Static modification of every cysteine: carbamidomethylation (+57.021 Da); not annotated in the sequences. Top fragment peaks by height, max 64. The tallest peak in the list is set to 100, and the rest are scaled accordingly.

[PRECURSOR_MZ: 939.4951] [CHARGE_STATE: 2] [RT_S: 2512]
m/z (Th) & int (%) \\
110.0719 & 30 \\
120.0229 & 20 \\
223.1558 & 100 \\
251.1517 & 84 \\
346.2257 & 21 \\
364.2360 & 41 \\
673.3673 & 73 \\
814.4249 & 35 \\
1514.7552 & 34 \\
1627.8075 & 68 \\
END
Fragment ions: 673.3673 -> y6, 1514.7552 -> y13, 814.4249 -> y14++ +I, 251.1517 -> b2 +HI, 364.2360 -> b3 +I, 346.2257 -> b3-H2O, 223.1558 -> a2, 110.0719 -> imm. H
ID: HIILENNENKPVTNSR 60%; or none of these 40%

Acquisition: The protease here was trypsin. Mass spectrometer: Q Exactive.